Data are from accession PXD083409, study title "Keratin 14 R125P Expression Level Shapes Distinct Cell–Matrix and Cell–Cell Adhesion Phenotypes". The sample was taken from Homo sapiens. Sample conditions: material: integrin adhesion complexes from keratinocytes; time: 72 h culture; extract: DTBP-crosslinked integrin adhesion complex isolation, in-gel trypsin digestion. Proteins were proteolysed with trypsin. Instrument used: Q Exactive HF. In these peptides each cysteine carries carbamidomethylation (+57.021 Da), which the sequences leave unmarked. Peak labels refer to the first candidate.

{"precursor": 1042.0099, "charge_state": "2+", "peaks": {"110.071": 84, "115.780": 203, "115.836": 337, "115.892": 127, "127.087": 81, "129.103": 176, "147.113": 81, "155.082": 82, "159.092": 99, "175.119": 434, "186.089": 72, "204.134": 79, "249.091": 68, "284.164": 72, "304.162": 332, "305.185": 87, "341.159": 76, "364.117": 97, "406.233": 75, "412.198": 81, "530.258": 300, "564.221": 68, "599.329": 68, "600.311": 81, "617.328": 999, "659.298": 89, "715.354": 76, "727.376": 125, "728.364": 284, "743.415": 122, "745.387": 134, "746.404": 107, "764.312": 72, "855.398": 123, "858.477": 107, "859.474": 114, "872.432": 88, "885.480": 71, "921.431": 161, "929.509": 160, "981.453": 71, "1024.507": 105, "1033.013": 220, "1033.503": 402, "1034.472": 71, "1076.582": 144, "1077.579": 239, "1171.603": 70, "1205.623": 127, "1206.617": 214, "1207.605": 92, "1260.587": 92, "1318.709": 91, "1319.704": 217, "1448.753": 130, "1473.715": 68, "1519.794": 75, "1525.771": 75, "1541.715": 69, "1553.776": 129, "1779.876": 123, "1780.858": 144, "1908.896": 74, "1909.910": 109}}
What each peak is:
| m/z | ion |
|---|---|
| 175.12 | y1 |
| 304.16 | y2 |
| 530.26 | y4 |
| 659.30 | y5 |
| 872.43 | y7 |
| 1171.60 | y10 |
| 715.35 | y12²⁺ |
| 155.08 | b2 |
| 341.16 | b3 |
| 412.20 | b4 |
| 1553.78 | b14 |
| 1779.88 | b16 |
| 1908.90 | b17 |
| 855.40 | y7-NH3 |
| 1541.72 | y13-NH3 |
| 127.09 | a2 |
| 1525.77 | a14 |
| 1033.01 | prec-H2O²⁺ |
| 1033.50 | prec-NH3²⁺ |
| 159.09 | immonium W |
| 1909.91 | b17 13C |
Peptide: GPWALEEESLVGREPEER, very strong
Modifications: none
Molecular formula: C90H139N25O32
Calculated mass: 2082.0018 Da
Precursor error: +1.7 ppm
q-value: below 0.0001
Source protein: Ladinin-1 (LAD1, O00515)
Position in protein: 152-169
Order not shown by the fragments: G1-P2, L5-E6, S9-V11, G12-R13, P15-E16
Likely co-fragmented peptide: VTTM[Oxidation]DAELEFAIQPNTTGK (2+), giving y1 147.11, y2 204.13, y3 305.19, y4 406.23, y6 617.33, y7 745.39, b7 764.31, y9 929.51, y10 1076.58, y11 1205.62, y12 1318.71